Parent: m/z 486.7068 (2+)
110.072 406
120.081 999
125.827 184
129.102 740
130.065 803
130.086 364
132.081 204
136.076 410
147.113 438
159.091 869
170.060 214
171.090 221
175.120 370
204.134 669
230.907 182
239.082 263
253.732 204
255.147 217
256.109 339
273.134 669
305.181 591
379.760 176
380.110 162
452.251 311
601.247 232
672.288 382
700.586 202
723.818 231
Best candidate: NWAC[Methylthio]FTGK
Probability: 0.99
Molecular formula: C43H61N11O11S2 | Theoretical neutral mass: 971.3993 Da | Mass error: -0.3 ppm | Backbone bonds with an ion: 6 of 7 | Precursor neutral mass: 971.399 Da | Order taken from the database: N1-W2
Explained peaks: 147.113 (y1) | 204.134 (y2) | 305.181 (y3) | 452.251 (y4) | 601.247 (y5) | 672.288 (y6) | 129.102 (y1-H2O) | 130.086 (y1-NH3) | 273.134 (a2) | 120.081 (imm(F)) | 159.091 (imm(W))

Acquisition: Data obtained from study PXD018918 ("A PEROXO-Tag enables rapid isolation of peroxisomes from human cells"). Organism: Homo sapiens. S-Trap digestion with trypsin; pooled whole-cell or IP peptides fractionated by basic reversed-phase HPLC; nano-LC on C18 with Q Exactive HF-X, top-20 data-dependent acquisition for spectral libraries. Digestion of the proteins employed trypsin. Acquisition was done on Q Exactive HF-X.